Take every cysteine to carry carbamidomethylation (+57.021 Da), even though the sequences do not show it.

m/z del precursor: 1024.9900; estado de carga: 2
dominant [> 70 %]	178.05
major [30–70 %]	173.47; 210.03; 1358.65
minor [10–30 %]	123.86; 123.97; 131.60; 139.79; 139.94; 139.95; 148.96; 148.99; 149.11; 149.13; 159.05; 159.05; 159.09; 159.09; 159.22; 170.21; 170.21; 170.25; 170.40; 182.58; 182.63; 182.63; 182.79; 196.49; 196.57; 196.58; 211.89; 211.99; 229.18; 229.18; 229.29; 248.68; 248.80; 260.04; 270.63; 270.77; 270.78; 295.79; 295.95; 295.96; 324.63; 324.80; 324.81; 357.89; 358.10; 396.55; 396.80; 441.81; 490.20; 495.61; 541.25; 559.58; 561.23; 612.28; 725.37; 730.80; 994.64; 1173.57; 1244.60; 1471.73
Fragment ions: 541.25 [y4], 612.28 [y5 +A], 725.37 [y6 +L], 1173.57 [y10], 1244.60 [y11 +A], 1358.65 [y12 +N], 1471.73 [y13 +I], 490.20 [b5-NH3], 561.23 [b6-NH3]
Potential peptides: {"YGTANAINAGDYLLACAYK": "90%"}
Modifications: only the fixed ones
Calculated monoisotopic mass: 2047.9673 Da
Share of listed intensity explained: 16%
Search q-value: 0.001
From protein: Octaprenyl-diphosphate synthase (crtE, Q1Q3K6)
Protein's organism: Kuenenia stuttgartiensis
Observed mass: 2047.965 Da
Order not fixed by the main ion series: Y1-A6, G10-L13, C16-K19

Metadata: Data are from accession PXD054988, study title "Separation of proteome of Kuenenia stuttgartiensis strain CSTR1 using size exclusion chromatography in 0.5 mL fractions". Sample organism: Candidatus Kuenenia stuttgartensis. Recorded for this sample: run type: fraction series; strain: CSTR1; material: cell extract; extract: size exclusion fraction F17 (0.5 mL); fraction: F17. Enzyme used for proteolysis: trypsin. Instrument: Orbitrap Fusion, HCD.